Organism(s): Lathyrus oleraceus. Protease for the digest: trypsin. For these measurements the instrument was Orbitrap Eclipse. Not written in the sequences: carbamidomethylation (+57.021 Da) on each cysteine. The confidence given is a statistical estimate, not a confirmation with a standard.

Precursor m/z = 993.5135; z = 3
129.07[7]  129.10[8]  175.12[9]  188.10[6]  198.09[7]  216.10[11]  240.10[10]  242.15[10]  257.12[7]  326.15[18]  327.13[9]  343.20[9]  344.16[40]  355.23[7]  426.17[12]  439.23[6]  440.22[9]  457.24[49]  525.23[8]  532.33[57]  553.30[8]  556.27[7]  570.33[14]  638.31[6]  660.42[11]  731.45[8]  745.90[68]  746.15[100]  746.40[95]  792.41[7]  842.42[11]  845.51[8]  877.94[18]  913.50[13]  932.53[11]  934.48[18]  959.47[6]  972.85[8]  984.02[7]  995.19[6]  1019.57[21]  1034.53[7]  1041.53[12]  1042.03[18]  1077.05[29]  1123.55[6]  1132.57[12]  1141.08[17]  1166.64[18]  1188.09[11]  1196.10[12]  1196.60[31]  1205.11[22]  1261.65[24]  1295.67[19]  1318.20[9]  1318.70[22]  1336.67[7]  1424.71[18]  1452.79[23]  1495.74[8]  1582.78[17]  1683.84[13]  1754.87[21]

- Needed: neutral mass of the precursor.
  The neutral mass is 2977.519 Da, from (m/z − 1.00728) × 3.

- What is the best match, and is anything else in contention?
  NTQLLQQADVIATSAEEFSSNAKPLFR (99%)

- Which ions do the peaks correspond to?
  y1 = 175.12 | a2 = 188.10 | b2-H2O = 198.09 | b2 = 216.10 | internal-QL = 242.15 | internal-QQ = 257.12 | b3-H2O = 326.15 | b3-NH3 = 327.13 | internal-TQL = 343.20 | b3 = 344.16 | internal-QLL = 355.23 | b4-H2O = 439.23 | b4-NH3 = 440.22 | b4 = 457.24 | y4 = 532.33 | b5-NH3 = 553.30 | b5 = 570.33 | y5 = 660.42 | y6 = 731.45 | y15^2 = 842.42 | y7 = 845.51 | y16^2 = 877.94 | y8 = 932.53 | y17^2 = 934.48 | y18^2 = 984.02 | y9 = 1019.57 | y19^2 = 1041.53 | y19^2+i = 1042.03 | y20^2 = 1077.05 | y21-NH3^2 = 1132.57 | y21^2 = 1141.08 | y10 = 1166.64 | y22-H2O^2 = 1196.10 | y22-NH3^2 = 1196.60 | y22^2 = 1205.11 | y23^2 = 1261.65 | y24^2 = 1318.20 | y24^2+i = 1318.70 | y12 = 1424.71 | y13 = 1495.74 | y14 = 1582.78 | y16 = 1754.87

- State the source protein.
  K(+) efflux antiporter 2 (KIW84_033671, A0A9D4XWH9, Pisum sativum), residues 539 to 565.